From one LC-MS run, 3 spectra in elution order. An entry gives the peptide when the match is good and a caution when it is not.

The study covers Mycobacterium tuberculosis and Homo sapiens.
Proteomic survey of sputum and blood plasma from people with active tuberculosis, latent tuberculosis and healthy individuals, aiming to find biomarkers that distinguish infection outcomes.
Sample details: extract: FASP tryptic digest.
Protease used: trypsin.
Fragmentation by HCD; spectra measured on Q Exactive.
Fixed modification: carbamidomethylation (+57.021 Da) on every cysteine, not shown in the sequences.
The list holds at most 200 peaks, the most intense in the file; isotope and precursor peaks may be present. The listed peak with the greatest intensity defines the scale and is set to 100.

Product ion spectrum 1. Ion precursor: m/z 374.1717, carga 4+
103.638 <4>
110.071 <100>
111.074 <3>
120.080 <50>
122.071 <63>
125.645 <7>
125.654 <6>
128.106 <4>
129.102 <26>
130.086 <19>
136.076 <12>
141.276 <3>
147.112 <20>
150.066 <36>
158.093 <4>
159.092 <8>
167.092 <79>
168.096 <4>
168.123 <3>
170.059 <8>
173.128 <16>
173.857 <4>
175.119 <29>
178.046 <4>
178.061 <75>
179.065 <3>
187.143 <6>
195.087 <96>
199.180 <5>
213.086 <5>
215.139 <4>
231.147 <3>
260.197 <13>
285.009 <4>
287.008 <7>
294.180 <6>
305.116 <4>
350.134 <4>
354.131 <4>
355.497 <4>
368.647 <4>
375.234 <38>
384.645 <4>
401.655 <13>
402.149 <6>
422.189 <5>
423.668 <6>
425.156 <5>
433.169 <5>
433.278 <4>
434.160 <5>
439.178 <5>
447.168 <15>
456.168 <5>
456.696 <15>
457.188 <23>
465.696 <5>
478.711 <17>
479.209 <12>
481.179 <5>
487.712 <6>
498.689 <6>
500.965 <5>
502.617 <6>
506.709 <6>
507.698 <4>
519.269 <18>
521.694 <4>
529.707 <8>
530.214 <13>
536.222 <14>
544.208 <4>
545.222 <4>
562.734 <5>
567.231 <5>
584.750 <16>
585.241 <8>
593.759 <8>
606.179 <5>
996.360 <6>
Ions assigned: no ion series assigned
Best hit: no confident match
Measured neutral mass: 1492.658 Da

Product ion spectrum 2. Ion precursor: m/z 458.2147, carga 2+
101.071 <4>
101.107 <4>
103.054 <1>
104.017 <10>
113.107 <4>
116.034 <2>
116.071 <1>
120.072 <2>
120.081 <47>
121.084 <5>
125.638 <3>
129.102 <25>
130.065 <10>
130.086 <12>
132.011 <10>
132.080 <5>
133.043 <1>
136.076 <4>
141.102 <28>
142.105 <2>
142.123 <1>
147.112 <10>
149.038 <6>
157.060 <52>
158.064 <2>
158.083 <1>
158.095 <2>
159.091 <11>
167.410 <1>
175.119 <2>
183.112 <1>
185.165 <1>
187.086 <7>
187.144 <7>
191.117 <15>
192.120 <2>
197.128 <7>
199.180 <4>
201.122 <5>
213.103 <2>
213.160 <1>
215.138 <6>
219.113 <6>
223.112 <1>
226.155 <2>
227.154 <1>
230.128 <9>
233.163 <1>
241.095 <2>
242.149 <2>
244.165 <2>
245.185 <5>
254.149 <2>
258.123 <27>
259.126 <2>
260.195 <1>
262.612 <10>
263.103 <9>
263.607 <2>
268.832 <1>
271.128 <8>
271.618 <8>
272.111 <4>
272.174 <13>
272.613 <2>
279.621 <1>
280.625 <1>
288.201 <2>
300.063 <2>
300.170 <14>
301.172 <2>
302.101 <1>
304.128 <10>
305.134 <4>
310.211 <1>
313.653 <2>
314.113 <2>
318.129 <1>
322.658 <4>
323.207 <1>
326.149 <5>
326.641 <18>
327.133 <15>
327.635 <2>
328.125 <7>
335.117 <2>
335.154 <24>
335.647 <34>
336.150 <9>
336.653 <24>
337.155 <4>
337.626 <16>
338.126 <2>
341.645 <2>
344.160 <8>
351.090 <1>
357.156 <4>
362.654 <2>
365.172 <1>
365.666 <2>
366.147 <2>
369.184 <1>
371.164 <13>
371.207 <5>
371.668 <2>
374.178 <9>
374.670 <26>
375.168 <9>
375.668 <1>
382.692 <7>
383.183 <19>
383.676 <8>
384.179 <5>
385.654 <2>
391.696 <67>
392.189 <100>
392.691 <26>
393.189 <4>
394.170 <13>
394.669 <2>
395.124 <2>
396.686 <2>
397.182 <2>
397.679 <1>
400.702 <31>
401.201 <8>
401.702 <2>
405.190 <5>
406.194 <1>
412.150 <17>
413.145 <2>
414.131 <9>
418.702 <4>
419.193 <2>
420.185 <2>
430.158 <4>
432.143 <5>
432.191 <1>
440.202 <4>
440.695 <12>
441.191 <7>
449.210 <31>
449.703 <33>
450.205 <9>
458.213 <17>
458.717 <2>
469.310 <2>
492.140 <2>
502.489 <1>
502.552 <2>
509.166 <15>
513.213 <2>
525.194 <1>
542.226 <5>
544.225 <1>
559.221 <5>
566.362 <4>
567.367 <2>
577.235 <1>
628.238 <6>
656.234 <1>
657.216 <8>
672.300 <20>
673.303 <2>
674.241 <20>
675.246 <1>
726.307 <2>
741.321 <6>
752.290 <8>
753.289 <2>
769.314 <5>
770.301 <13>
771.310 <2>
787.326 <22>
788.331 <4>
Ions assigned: no ion series assigned
Best hit: unidentified
Measured neutral mass: 914.415 Da

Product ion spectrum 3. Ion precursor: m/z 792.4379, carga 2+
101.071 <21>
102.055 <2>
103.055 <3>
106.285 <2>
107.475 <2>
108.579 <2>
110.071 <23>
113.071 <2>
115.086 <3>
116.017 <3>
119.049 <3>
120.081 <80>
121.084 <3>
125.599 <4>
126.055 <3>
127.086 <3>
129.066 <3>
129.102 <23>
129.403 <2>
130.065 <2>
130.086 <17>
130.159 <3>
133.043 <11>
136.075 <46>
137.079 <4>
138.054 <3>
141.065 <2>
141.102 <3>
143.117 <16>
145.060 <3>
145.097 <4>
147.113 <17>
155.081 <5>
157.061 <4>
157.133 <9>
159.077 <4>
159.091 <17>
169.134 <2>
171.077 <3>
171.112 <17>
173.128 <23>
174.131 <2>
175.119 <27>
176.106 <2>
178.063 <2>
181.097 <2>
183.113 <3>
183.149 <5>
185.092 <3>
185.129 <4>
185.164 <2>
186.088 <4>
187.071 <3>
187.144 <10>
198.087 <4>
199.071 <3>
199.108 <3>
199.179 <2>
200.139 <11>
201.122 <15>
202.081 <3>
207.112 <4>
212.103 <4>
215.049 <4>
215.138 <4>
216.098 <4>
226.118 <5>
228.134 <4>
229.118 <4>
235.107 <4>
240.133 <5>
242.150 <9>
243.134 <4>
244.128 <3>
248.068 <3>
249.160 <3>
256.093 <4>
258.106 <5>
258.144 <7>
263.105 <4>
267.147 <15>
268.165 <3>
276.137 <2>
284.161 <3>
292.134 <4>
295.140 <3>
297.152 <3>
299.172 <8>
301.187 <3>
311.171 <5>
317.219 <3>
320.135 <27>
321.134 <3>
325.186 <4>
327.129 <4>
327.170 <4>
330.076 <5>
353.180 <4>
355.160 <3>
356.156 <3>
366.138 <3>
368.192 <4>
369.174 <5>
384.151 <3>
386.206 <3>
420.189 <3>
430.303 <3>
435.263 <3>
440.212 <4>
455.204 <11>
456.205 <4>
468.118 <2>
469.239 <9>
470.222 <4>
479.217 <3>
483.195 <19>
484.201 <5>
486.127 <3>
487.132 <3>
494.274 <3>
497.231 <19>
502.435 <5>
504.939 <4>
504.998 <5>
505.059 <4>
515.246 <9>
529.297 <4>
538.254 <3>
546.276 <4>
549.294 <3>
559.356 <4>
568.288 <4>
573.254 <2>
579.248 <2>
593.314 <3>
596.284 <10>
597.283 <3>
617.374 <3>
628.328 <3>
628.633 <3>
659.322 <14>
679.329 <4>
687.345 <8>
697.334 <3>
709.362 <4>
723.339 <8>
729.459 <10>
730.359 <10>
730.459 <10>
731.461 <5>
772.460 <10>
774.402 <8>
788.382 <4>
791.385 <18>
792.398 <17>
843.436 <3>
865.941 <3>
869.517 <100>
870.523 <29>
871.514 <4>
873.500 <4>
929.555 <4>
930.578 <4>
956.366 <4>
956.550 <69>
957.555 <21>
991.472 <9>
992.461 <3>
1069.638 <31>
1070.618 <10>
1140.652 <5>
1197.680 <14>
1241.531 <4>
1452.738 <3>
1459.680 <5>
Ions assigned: y1 +R = 175.12; y5 = 559.36; y8 +GGV = 772.46; y9 +P = 869.52; y9²⁺ = 435.26; y10 +S = 956.55; y11 +L = 1069.64; y13 +GA = 1197.68; b2 +LG = 171.11; b3 +S = 258.14; b6 +EGA = 515.25; b7 +L = 628.33; b3-H2O = 240.13; b4-H2O = 369.17; b6-H2O = 497.23; a2 = 143.12; internal-PGG = 212.10; internal-GVA = 228.13; internal-GAL = 242.15; internal-EGA = 258.11; internal-PGGV = 311.17; internal-PGGVAS = 469.24; imm. E = 102.06; y9 13C = 870.52; y10 13C = 957.56
Best hit: LGSEGALSPGGVASLLR (0.99)
Monoisotopic mass: 1582.8679 Da
Measured neutral mass: 1582.861 Da